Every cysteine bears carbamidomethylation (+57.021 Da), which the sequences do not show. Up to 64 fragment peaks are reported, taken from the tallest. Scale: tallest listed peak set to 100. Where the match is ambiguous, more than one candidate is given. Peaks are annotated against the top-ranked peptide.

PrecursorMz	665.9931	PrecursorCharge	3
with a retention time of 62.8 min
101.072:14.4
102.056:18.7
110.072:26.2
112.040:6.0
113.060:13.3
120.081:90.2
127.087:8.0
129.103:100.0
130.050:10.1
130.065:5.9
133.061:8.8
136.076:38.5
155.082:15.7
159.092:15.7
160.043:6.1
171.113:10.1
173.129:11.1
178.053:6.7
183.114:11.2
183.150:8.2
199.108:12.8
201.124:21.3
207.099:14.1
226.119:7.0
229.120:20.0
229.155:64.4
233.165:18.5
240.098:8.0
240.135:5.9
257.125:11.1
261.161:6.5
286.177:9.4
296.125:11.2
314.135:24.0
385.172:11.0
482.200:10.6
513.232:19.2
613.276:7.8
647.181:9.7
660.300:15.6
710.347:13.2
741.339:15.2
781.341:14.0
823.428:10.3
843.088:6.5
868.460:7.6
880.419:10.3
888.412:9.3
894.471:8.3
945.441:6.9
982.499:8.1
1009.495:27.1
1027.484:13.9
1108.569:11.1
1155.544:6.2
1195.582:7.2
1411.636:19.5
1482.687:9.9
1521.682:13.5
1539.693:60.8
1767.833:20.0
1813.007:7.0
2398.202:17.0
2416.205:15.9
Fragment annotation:
229.155  y2
286.177  y3
710.347  y7
823.428  y8
894.471  y9
1009.495  y10
1108.569  y11
229.120  b2
613.276  b6
741.339  b7
888.412  b8
1767.833  b17
1155.544  b11-H2O
201.124  a2
226.119  internal AGP
296.125  internal DPT-H2O
314.135  internal DPT
385.172  internal PTDA
513.232  internal PTDAQ
660.300  internal PTDAQF
101.072  imm. Q
110.072  imm. H
120.081  imm. F
Putative peptide: LDPTDAQFVDAIHTDAGPI
Confidence in the match: 99%
Other contenders: none
Modified residues: none; Formula: C88H134N22O31; Monoisotopic mass: 1994.9585 Da; Precursor mass error: -0.5 ppm

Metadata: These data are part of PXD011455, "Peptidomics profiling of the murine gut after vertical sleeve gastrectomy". The sample was sourced from Mus musculus. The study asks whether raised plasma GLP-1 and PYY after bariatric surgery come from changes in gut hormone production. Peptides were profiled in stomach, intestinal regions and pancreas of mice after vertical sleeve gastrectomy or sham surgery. Sample details: extract: 80% acetonitrile supernatant, HLB solid phase extraction, reduced and alkylated peptides. Protease: none. Instrument for these spectra: Q Exactive.